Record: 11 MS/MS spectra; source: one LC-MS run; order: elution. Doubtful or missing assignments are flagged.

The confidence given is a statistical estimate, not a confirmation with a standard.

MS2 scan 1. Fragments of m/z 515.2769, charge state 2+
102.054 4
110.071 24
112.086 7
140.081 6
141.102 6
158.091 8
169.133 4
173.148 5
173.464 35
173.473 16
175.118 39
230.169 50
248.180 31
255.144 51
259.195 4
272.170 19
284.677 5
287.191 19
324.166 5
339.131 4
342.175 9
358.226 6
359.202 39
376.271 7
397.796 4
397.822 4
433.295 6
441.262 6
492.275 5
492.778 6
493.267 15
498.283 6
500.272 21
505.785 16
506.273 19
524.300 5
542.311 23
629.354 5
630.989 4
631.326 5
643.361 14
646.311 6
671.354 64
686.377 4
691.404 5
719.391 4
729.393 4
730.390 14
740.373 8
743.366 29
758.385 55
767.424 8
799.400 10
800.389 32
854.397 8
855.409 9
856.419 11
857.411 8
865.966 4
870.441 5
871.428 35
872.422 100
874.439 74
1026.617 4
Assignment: [+229.1629]-GPGTESPR (highly likely)
Calculated mass: 1028.5454 Da; Residues the ladder does not order: none
Marked peaks:
102.054 4 imm(E)
110.071 24 none
112.086 7 imm(R-NH3)
140.081 6 none
141.102 6 none
158.091 8 y1-NH3
169.133 4 none
173.148 5 none
173.464 35 none
173.473 16 none
175.118 39 y1
230.169 50 cleaved tag
248.180 31 none
255.144 51 y2-NH3
259.195 4 a1
272.170 19 y2
284.677 5 none
287.191 19 b1
324.166 5 none
339.131 4 none
342.175 9 y3-NH3
358.226 6 none
359.202 39 y3
376.271 7 none
397.796 4 none
397.822 4 none
433.295 6 none
441.262 6 b3
492.275 5 none
492.778 6 none
493.267 15 none
498.283 6 none
500.272 21 none
505.785 16 none
506.273 19 precursor-H2O++
524.300 5 b4-H2O
542.311 23 b4
629.354 5 none
630.989 4 none
631.326 5 none
643.361 14 a5
646.311 6 y6
671.354 64 b5
686.377 4 none
691.404 5 none
719.391 4 none
729.393 4 none
730.390 14 a6
740.373 8 b6-H2O
743.366 29 y7
758.385 55 b6
767.424 8 none
799.400 10 none
800.389 32 none
854.397 8 none
855.409 9 none
856.419 11 none
857.411 8 none
865.966 4 none
870.441 5 none
871.428 35 none
872.422 100 none
874.439 74 none
1026.617 4 none

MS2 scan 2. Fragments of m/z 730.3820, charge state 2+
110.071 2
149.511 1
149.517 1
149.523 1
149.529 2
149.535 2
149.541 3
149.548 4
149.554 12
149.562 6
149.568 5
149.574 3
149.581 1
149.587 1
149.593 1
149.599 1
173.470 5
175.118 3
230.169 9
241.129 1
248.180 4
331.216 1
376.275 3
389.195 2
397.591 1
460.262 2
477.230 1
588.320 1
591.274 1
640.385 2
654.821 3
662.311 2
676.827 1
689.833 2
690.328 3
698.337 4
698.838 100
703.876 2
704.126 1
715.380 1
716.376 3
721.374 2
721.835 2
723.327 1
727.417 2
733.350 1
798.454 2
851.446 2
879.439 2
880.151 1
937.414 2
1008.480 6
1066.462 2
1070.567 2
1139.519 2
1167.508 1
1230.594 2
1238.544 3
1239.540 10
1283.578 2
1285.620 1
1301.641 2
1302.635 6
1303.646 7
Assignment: [+229.1629]-C[+57.0215]SNAASTYK[+229.1629] (highly likely)
Calculated mass: 1458.7543 Da; Residues the ladder does not order: T7-Y8
Marked peaks:
110.071 2 none
149.511 1 none
149.517 1 none
149.523 1 none
149.529 2 none
149.535 2 none
149.541 3 none
149.548 4 none
149.554 12 none
149.562 6 none
149.568 5 none
149.574 3 none
149.581 1 none
149.587 1 none
149.593 1 none
149.599 1 none
173.470 5 none
175.118 3 none
230.169 9 cleaved tag
241.129 1 none
248.180 4 none
331.216 1 none
376.275 3 y1
389.195 2 none
397.591 1 none
460.262 2 none
477.230 1 b2
588.320 1 none
591.274 1 b3
640.385 2 y3
654.821 3 none
662.311 2 b4
676.827 1 none
689.833 2 none
690.328 3 none
698.337 4 none
698.838 100 none
703.876 2 none
704.126 1 none
715.380 1 none
716.376 3 none
721.374 2 precursor-H2O++
721.835 2 none
723.327 1 none
727.417 2 y4
733.350 1 b5
798.454 2 y5
851.446 2 none
879.439 2 none
880.151 1 none
937.414 2 none
1008.480 6 none
1066.462 2 none
1070.567 2 y8
1139.519 2 none
1167.508 1 none
1230.594 2 none
1238.544 3 none
1239.540 10 none
1283.578 2 none
1285.620 1 none
1301.641 2 none
1302.635 6 none
1303.646 7 none
Another precursor seems to contribute: [+229.1629]-TEQQYEMM[+15.9949]R, 2+, precursor 730.84. Ions: y1 175.118, b2 460.262, b3 588.320, b4 716.376, b5 879.439, b6 1008.480, b7 1139.519

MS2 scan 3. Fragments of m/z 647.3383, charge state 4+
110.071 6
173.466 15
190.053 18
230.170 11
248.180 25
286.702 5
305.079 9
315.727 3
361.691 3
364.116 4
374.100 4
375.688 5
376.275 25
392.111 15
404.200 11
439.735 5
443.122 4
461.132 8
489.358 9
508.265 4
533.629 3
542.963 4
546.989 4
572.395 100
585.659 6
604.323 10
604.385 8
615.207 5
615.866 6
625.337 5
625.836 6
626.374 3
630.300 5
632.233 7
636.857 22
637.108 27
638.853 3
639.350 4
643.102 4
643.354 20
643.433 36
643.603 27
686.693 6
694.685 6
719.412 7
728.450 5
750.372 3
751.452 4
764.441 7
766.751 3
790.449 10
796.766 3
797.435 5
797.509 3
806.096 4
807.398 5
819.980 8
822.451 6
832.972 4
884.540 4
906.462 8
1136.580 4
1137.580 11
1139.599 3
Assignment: unknown

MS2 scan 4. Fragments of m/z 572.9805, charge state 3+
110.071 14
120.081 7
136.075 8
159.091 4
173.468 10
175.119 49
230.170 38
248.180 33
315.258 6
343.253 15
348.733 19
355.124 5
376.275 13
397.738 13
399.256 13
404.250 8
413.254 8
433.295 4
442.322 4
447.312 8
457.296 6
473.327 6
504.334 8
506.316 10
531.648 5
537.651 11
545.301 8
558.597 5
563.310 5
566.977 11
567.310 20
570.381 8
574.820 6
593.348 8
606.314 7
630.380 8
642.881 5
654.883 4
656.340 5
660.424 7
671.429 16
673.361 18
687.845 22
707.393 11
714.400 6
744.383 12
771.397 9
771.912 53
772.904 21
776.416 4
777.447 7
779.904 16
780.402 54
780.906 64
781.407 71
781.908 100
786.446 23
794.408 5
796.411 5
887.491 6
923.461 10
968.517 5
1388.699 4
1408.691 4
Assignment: [+229.1629]-LYSNSEFK[+229.1629]DR (almost certain)
Calculated mass: 1715.9248 Da; Residues the ladder does not order: S5-E6, F7-K8
Marked peaks:
110.071 14 none
120.081 7 imm(F)
136.075 8 imm(Y)
159.091 4 none
173.468 10 none
175.119 49 y1
230.170 38 cleaved tag
248.180 33 none
315.258 6 a1
343.253 15 b1
348.733 19 none
355.124 5 none
376.275 13 none
397.738 13 y4++
399.256 13 none
404.250 8 none
413.254 8 none
433.295 4 none
442.322 4 none
447.312 8 none
457.296 6 none
473.327 6 none
504.334 8 none
506.316 10 b2
531.648 5 none
537.651 11 none
545.301 8 none
558.597 5 none
563.310 5 none
566.977 11 precursor-H2O+++
567.310 20 precursor-NH3+++
570.381 8 none
574.820 6 none
593.348 8 b3
606.314 7 y8++
630.380 8 y3-NH3
642.881 5 none
654.883 4 none
656.340 5 none
660.424 7 none
671.429 16 none
673.361 18 none
687.845 22 y9++
707.393 11 b4
714.400 6 b8++
744.383 12 none
771.397 9 none
771.912 53 b9++
772.904 21 none
776.416 4 b5-H2O
777.447 7 y4-NH3
779.904 16 none
780.402 54 none
780.906 64 none
781.407 71 none
781.908 100 none
786.446 23 none
794.408 5 none
796.411 5 none
887.491 6 none
923.461 10 b6
968.517 5 none
1388.699 4 none
1408.691 4 none

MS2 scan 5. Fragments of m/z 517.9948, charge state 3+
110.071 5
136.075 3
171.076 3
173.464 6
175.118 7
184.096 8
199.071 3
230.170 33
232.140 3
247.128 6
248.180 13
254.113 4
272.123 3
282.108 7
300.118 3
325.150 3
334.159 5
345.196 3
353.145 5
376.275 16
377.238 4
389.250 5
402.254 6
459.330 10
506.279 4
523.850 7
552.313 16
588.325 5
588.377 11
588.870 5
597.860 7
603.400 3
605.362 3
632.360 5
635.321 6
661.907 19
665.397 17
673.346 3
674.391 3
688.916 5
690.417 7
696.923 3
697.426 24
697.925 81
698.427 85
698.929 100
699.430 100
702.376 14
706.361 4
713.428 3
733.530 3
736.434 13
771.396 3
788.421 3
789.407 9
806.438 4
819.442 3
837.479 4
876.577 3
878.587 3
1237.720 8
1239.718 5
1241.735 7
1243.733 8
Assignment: [+229.1629]-FEEAIK[+229.1629]K[+229.1629] (highly likely)
Calculated mass: 1550.9641 Da; Residues the ladder does not order: none
Marked peaks:
110.071 5 none
136.075 3 none
171.076 3 none
173.464 6 none
175.118 7 none
184.096 8 none
199.071 3 none
230.170 33 cleaved tag
232.140 3 none
247.128 6 none
248.180 13 none
254.113 4 none
272.123 3 none
282.108 7 none
300.118 3 none
325.150 3 none
334.159 5 none
345.196 3 none
353.145 5 none
376.275 16 y1
377.238 4 b1
389.250 5 none
402.254 6 none
459.330 10 y4++
506.279 4 b2
523.850 7 y5++
552.313 16 none
588.325 5 none
588.377 11 y6++
588.870 5 none
597.860 7 none
603.400 3 none
605.362 3 none
632.360 5 none
635.321 6 b3
661.907 19 none
665.397 17 none
673.346 3 none
674.391 3 none
688.916 5 none
690.417 7 none
696.923 3 none
697.426 24 none
697.925 81 none
698.427 85 none
698.929 100 none
699.430 100 none
702.376 14 none
706.361 4 b4
713.428 3 none
733.530 3 y2
736.434 13 none
771.396 3 none
788.421 3 none
789.407 9 none
806.438 4 none
819.442 3 b5
837.479 4 none
876.577 3 none
878.587 3 none
1237.720 8 none
1239.718 5 none
1241.735 7 none
1243.733 8 none

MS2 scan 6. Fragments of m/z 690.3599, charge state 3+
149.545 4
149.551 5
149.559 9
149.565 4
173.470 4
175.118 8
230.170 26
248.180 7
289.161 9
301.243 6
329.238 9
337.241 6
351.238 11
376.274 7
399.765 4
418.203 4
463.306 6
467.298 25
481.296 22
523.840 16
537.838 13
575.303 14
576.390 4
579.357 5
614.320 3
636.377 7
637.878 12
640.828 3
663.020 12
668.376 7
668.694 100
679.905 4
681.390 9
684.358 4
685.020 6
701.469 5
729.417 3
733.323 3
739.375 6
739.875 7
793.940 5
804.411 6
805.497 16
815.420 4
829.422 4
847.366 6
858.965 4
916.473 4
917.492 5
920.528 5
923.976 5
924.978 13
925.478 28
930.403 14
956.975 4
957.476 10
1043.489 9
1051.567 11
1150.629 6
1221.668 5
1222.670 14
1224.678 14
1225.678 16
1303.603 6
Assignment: none found

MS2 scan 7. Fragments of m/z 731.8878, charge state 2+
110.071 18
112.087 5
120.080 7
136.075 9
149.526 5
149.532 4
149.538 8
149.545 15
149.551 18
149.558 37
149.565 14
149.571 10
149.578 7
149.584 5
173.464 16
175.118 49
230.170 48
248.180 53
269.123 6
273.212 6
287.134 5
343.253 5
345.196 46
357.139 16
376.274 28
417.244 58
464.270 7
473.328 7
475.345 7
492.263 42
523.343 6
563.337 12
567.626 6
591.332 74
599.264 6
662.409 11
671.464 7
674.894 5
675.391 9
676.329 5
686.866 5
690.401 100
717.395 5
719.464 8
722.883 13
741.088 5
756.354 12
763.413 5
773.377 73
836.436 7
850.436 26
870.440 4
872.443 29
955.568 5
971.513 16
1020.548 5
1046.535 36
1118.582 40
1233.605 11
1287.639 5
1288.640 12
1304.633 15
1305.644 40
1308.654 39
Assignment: [+229.1629]-DFVVPGSDLER (almost certain)
Calculated mass: 1461.7666 Da; Residues the ladder does not order: G6-D8, L9-E10
Marked peaks:
110.071 18 none
112.087 5 imm(R-NH3)
120.080 7 imm(F)
136.075 9 none
149.526 5 none
149.532 4 none
149.538 8 none
149.545 15 none
149.551 18 none
149.558 37 none
149.565 14 none
149.571 10 none
149.578 7 none
149.584 5 none
173.464 16 none
175.118 49 y1
230.170 48 cleaved tag
248.180 53 none
269.123 6 none
273.212 6 none
287.134 5 y2-NH3
343.253 5 none
345.196 46 b1
357.139 16 internal PGSD
376.274 28 none
417.244 58 y3
464.270 7 a2
473.328 7 none
475.345 7 none
492.263 42 b2
523.343 6 none
563.337 12 a3
567.626 6 none
591.332 74 b3
599.264 6 internal PGSDLE
662.409 11 a4
671.464 7 none
674.894 5 none
675.391 9 none
676.329 5 y6
686.866 5 none
690.401 100 b4
717.395 5 none
719.464 8 none
722.883 13 precursor-H2O++
741.088 5 none
756.354 12 y7-NH3
763.413 5 none
773.377 73 y7
836.436 7 none
850.436 26 none
870.440 4 none
872.443 29 y8
955.568 5 none
971.513 16 y9
1020.548 5 none
1046.535 36 b8
1118.582 40 y10
1233.605 11 none
1287.639 5 none
1288.640 12 none
1304.633 15 none
1305.644 40 none
1308.654 39 none

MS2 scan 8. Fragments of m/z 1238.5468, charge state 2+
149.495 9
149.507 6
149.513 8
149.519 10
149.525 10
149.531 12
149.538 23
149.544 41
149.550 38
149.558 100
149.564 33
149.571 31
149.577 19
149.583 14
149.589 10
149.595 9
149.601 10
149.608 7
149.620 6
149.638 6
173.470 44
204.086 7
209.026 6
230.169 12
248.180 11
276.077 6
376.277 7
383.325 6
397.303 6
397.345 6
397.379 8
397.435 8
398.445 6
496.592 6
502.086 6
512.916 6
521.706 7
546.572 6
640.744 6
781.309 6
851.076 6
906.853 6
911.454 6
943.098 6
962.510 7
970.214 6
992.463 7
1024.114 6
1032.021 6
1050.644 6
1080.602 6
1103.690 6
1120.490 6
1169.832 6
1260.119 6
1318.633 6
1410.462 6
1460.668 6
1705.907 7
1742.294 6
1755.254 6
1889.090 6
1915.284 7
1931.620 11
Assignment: no reliable match

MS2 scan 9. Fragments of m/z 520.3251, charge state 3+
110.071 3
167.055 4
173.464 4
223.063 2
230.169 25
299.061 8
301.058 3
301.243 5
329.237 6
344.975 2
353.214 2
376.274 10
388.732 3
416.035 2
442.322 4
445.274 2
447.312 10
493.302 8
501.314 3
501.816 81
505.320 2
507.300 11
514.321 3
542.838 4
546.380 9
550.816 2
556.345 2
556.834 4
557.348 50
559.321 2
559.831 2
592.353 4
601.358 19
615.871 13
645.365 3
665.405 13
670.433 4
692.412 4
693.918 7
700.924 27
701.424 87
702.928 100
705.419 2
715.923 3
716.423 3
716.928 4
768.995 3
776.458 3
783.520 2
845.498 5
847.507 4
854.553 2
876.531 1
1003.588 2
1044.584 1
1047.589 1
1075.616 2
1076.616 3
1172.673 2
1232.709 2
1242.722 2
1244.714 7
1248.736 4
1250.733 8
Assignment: no reliable match

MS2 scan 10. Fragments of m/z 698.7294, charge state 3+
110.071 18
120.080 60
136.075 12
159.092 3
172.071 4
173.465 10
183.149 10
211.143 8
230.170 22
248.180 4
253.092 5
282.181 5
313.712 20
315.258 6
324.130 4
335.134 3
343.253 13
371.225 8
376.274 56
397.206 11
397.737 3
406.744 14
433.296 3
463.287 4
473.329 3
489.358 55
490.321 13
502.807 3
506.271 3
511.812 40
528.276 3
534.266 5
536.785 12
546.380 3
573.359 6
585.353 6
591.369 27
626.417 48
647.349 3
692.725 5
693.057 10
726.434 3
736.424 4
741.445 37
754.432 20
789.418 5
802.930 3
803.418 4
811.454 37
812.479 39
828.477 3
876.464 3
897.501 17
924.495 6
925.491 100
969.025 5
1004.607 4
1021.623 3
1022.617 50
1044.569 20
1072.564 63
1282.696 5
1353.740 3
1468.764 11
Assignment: [+229.1629]-LFTYGNFPLADHLK[+229.1629] (almost certain)
Calculated mass: 2093.1715 Da; Residues the ladder does not order: none
Marked peaks:
110.071 18 imm(H)
120.080 60 imm(F)
136.075 12 imm(Y)
159.092 3 none
172.071 4 internal GN
173.465 10 none
183.149 10 internal PL-CO
211.143 8 internal PL
230.170 22 cleaved tag
248.180 4 none
253.092 5 internal DH
282.181 5 internal PLA
313.712 20 y3++
315.258 6 a1
324.130 4 internal ADH
335.134 3 internal YGN
343.253 13 b1
371.225 8 y4++
376.274 56 y1
397.206 11 internal PLAD
397.737 3 y5-H2O++
406.744 14 y5++
433.296 3 none
463.287 4 y6++
473.329 3 none
489.358 55 y2
490.321 13 b2
502.807 3 y7-H2O++
506.271 3 none
511.812 40 y7++
528.276 3 none
534.266 5 internal PLADH
536.785 12 none
546.380 3 none
573.359 6 b3-H2O
585.353 6 none
591.369 27 b3
626.417 48 y3
647.349 3 internal PLADHL
692.725 5 precursor-H2O+++
693.057 10 precursor-NH3+++
726.434 3 a4
736.424 4 b4-H2O
741.445 37 y4
754.432 20 b4
789.418 5 none
802.930 3 y12++
803.418 4 b12++
811.454 37 b5
812.479 39 y5
828.477 3 none
876.464 3 y13++
897.501 17 a6
924.495 6 none
925.491 100 b6
969.025 5 none
1004.607 4 y7-H2O
1021.623 3 none
1022.617 50 y7
1044.569 20 a7
1072.564 63 b7
1282.696 5 b9
1353.740 3 b10
1468.764 11 b11

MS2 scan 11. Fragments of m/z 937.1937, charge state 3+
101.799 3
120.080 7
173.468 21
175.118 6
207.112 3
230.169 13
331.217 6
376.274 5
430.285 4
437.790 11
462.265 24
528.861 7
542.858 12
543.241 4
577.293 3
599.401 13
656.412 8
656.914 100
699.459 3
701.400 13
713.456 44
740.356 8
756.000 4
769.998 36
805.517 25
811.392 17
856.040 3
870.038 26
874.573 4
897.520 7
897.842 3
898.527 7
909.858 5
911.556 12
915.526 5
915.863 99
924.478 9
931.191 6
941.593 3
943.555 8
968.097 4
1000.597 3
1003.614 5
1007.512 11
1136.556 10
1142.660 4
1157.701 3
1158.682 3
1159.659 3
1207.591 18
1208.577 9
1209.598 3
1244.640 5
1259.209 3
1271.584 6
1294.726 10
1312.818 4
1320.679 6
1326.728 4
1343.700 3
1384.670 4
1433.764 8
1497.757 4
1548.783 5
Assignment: [+229.1629]-TVSK[+229.1629]PILDILAEM[+15.9949]IAYDSSLR (almost certain)
Calculated mass: 2808.5713 Da; Residues the ladder does not order: S3-K4, P5-I6, S18-L20
Marked peaks:
101.799 3 none
120.080 7 none
173.468 21 none
175.118 6 y1
207.112 3 none
230.169 13 cleaved tag
331.217 6 b1
376.274 5 none
430.285 4 b2
437.790 11 b4++
462.265 24 y4
528.861 7 none
542.858 12 b6++
543.241 4 none
577.293 3 y5
599.401 13 b7++
656.412 8 none
656.914 100 b8++
699.459 3 none
701.400 13 none
713.456 44 b9++
740.356 8 y6
756.000 4 none
769.998 36 b10++
805.517 25 b11++
811.392 17 y7
856.040 3 none
870.038 26 b12++
874.573 4 b4
897.520 7 none
897.842 3 none
898.527 7 none
909.858 5 none
911.556 12 none
915.526 5 none
915.863 99 precursor-CH4SO+++
924.478 9 y8
931.191 6 precursor-H2O+++
941.593 3 none
943.555 8 b13++
968.097 4 none
1000.597 3 none
1003.614 5 none
1007.512 11 y9-CH4SO
1136.556 10 y10-CH4SO
1142.660 4 none
1157.701 3 none
1158.682 3 none
1159.659 3 none
1207.591 18 y11-CH4SO
1208.577 9 none
1209.598 3 none
1244.640 5 none
1259.209 3 none
1271.584 6 y11
1294.726 10 none
1312.818 4 b8
1320.679 6 y12-CH4SO
1326.728 4 none
1343.700 3 none
1384.670 4 y12
1433.764 8 y13-CH4SO
1497.757 4 y13
1548.783 5 y14-CH4SO

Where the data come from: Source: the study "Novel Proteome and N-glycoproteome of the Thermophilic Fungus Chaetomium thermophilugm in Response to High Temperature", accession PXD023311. Species: Thermochaetoides thermophila. Recorded for this sample: strain: CGMCC 3.17990; material: mycelium; medium: CCM medium; time: 3 days growth; temperature: 30, 50 and 55 °C mixed in one TMT set; fraction: 7. enzyme=trypsin. Fragmentation: HCD; instrument: Q Exactive Plus.